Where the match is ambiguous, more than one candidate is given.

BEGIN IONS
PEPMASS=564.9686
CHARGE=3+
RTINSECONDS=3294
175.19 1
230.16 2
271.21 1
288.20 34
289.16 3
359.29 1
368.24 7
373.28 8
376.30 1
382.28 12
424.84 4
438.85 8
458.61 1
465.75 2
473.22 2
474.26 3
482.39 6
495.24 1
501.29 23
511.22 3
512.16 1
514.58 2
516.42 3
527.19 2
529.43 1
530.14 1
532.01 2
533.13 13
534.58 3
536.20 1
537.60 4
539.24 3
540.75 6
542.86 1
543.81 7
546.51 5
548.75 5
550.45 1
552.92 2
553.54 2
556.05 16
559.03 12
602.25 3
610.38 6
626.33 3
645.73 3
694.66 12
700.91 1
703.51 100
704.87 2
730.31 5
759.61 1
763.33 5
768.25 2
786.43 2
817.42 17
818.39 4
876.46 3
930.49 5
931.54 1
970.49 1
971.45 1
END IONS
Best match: [TMT6plex]-HTASHLSQQADLR
ID confidence: confident, 99%
PTMs: a TMT 6/10/11-plex tag on the N-terminus; Elemental formula: C68[13C]4H118N23[15N]O23; Calculated monoisotopic mass: 1691.8906 Da; Bonds covered: 9 of 12; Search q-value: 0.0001; Termini: one end was not made by the enzyme; Order taken from the database: H1-A3, L12-R13
Ions assigned:
288.20,y2
474.26,y4
602.25,y5
730.31,y6
817.42,y7
930.49,y8
539.24,b3
626.33,b4
763.33,b5
382.28,b5++
876.46,b6
438.85,b6++
482.39,b7++
610.38,b9++
645.73,b10++
703.51,b11++
473.22,b7-H2O++
511.22,a3
501.29,b12-H2O+++ or b12-NH3+++
694.66,b11-H2O++ or b11-NH3++
559.03,precursor-H2O+++
818.39,y7 isotope
931.54,y8 isotope

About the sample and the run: The sample analysed here came from Rattus norvegicus. Conditions of this sample: strain: Han Wistar (RjHan:WI); time: 12 weeks on diet; diet: CDAA and CSAA animals mixed in one TMT plex. Proteins were digested with trypsin. Instrument and fragmentation method: Orbitrap Fusion Lumos, CID. Fragments were measured at unit resolution, so match them within 0.5 m/z.